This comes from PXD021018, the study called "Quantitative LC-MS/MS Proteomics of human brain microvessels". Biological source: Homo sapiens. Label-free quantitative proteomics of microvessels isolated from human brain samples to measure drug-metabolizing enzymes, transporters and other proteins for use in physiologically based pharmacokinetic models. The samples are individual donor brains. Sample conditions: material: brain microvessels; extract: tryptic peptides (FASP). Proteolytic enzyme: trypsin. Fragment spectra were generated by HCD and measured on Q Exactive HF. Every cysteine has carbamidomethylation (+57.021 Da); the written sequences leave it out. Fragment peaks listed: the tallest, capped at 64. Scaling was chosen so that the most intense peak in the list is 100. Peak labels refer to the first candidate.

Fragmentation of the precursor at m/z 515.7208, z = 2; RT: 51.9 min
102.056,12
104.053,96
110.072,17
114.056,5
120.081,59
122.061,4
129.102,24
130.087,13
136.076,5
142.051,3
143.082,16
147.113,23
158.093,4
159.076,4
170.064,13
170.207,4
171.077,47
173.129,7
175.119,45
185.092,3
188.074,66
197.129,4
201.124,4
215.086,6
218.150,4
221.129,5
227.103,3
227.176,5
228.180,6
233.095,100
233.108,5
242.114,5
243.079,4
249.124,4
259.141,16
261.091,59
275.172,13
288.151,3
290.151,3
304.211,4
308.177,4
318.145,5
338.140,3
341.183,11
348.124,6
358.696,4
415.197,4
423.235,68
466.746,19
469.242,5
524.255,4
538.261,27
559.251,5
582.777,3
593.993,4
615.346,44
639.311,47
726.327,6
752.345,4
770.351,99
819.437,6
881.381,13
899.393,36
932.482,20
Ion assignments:
102.056: E immonium
104.053: M immonium
120.081: F immonium
158.093: y1-NH3
175.119: y1
221.129: FT-CO internal
233.095: a2
243.079: b2-H2O
249.124: FT internal
259.141: y2-NH3
261.091: b2
348.124: MTD internal
423.235: y3
538.261: y4
639.311: y5
752.345: y6-H2O
770.351: y6
881.381: y7-H2O
899.393: y7
Proposed peptide: MEMTDFTR (0.99)
Molecular formula: C42H67N11O15S2
Calculated monoisotopic mass: 1029.4260 Da
Mass error: +1.1 ppm
Matched intensity: 60%
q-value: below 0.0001
Measured neutral mass: 1029.427 Da
Peptide ends: one end was not made by the enzyme
Order taken from the database: F6-T7